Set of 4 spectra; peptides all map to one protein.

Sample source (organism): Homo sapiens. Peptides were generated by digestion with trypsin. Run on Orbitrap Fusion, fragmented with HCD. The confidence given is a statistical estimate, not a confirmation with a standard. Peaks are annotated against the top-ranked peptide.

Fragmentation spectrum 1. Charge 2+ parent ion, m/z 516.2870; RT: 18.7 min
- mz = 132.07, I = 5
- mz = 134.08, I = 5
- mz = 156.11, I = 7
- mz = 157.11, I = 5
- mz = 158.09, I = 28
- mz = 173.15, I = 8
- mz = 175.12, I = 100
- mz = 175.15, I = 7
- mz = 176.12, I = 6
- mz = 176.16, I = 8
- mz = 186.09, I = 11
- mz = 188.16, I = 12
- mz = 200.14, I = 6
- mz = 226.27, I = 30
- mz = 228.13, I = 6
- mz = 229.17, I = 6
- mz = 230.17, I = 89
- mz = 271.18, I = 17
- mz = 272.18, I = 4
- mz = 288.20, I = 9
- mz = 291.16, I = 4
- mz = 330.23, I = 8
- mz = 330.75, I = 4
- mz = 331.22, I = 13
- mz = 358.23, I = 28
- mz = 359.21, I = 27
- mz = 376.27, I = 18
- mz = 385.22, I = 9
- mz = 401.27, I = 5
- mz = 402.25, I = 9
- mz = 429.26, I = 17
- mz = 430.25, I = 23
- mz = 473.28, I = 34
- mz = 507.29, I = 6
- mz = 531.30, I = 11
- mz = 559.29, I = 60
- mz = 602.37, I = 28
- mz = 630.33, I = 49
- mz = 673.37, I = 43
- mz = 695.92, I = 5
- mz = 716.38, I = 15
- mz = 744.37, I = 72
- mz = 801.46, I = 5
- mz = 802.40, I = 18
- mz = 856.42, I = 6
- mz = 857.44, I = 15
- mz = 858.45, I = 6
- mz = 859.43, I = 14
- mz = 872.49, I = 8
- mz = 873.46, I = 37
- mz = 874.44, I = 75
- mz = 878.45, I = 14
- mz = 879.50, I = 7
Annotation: 175.12: y1, 288.20: y2, 402.25: y3, 473.28: y4, 673.37: y6, 359.21: b1, 430.25: b2, 559.29: b3, 630.33: b4, 744.37: b5, 157.11: y1-H2O, 158.09: y1-NH3, 271.18: y2-NH3, 385.22: y3-NH3, 331.22: a1, 531.30: a3, 716.38: a5, 186.09: int. AN, 200.14: int. NL-CO, 228.13: int. NL, 230.17: intact tag, 176.12: y1 iso1
Best hit: [TMT6plex]-EAEANLR
Chance of being right: 0.98

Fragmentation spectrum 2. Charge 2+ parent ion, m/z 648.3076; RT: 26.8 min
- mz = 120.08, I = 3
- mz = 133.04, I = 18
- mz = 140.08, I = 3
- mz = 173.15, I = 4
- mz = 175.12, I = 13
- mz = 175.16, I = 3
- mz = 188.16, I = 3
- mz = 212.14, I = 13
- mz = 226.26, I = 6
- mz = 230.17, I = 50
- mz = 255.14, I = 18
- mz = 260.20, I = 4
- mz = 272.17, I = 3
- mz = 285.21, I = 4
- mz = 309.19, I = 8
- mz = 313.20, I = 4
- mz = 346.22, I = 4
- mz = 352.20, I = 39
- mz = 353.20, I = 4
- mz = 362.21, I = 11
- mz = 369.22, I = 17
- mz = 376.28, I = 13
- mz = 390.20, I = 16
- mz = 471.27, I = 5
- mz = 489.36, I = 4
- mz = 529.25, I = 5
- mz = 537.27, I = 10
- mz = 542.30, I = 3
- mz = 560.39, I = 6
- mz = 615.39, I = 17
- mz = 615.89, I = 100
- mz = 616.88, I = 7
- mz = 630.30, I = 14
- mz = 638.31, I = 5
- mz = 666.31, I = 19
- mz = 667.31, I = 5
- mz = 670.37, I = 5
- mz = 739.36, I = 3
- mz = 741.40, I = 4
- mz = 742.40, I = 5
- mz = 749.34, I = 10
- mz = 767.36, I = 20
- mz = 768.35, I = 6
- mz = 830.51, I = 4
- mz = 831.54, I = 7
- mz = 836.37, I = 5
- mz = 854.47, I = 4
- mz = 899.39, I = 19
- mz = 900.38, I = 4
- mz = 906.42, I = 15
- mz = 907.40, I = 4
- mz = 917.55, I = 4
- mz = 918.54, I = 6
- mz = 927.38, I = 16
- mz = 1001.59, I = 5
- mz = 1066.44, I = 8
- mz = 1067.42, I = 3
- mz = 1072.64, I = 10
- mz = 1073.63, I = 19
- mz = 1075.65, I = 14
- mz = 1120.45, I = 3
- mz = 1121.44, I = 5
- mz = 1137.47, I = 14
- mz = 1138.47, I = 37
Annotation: 175.12: y1, 272.17: y2, 369.22: y3, 529.25: y4, 630.30: y5, 906.42: y7, 390.20: b1, 537.27: b2, 666.31: b3, 767.36: b4, 927.38: b5, 255.14: y2-NH3, 352.20: y3-NH3, 749.34: b4-H2O, 362.21: a1, 638.31: a3, 899.39: a5, 120.08: Imm-F, 133.04: Imm-C(cam), 230.17: intact tag
Best hit: [TMT6plex]-C[Carbamidomethyl]FETC[Carbamidomethyl]PPR
Chance of being right: 0.99

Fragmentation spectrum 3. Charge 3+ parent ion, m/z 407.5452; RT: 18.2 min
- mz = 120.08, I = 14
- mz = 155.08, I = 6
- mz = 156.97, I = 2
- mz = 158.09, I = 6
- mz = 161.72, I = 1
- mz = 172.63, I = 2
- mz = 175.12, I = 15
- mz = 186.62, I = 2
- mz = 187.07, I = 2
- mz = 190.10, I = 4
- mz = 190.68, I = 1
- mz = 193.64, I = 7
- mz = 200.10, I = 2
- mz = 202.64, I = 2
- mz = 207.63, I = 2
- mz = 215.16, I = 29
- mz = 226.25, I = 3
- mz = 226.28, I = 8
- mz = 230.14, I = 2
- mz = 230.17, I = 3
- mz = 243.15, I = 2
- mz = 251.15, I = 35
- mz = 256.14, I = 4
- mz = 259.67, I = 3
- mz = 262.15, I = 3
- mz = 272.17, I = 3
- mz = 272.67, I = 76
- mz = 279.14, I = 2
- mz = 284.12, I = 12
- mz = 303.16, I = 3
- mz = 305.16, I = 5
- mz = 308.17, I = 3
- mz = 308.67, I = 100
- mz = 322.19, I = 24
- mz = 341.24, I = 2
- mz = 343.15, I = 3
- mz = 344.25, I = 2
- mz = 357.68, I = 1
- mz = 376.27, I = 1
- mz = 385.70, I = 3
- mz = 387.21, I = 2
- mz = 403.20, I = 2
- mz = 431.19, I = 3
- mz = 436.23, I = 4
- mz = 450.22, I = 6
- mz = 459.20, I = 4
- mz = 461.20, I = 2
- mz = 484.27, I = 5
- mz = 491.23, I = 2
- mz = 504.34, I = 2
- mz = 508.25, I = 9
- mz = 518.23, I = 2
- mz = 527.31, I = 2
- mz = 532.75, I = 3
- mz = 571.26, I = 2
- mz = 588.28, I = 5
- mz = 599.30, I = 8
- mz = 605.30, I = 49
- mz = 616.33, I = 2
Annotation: 175.12: y1, 322.19: y2, 508.25: y4, 605.30: y5, 303.16: y5++, 193.64: b1++, 251.15: b2++, 308.67: b3++, 385.70: b5++, 450.22: b6++, 158.09: y1-NH3, 305.16: y2-NH3, 491.23: y4-NH3, 588.28: y5-NH3, 484.27: b2-NH3, 599.30: b3-NH3, 155.08: int. PG, 187.07: int. GE, 284.12: int. PGE, 431.19: int. PGEF, 120.08: Imm-F, 230.17: intact tag
Best hit: [TMT6plex]-RDDPGEFR
Chance of being right: 0.99

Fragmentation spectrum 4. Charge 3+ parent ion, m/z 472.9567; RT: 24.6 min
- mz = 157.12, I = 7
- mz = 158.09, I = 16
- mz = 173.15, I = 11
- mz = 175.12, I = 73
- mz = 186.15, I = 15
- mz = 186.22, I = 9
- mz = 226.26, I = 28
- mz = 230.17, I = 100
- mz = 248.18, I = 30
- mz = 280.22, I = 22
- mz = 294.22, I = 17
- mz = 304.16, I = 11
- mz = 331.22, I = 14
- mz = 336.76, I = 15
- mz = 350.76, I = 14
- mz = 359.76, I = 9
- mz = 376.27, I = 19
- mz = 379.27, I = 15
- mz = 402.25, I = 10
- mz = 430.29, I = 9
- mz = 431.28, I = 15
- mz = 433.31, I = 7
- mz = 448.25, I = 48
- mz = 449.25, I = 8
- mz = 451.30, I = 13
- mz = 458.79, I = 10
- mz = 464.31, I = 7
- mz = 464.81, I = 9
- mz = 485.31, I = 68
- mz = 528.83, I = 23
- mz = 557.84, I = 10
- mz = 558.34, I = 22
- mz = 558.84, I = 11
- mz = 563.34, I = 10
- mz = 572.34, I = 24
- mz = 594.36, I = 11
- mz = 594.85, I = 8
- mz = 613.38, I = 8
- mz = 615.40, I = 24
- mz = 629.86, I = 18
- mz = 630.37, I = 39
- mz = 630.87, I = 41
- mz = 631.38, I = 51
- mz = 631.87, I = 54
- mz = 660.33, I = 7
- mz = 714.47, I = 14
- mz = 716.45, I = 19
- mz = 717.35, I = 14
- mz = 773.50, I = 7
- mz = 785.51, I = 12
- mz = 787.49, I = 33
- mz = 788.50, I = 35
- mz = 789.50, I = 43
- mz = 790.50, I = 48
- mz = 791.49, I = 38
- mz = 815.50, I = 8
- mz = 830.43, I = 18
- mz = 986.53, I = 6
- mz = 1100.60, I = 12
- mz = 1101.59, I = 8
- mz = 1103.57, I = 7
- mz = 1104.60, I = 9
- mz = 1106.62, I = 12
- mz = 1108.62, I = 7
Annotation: 175.12: y1, 448.25: y4, 660.33: y6, 717.35: y7, 830.43: y8, 294.22: b1++, 350.76: b2++, 379.27: b3++, 485.31: b5++, 528.83: b6++, 572.34: b7++, 158.09: y1-NH3, 563.34: b7-H2O++, 230.17: intact tag
Best hit: [TMT6plex]-K[TMT6plex]LGPDSSVR
Chance of being right: 0.99

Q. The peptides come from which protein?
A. E3 ubiquitin-protein ligase HECTD1 (HECTD1, Q9ULT8).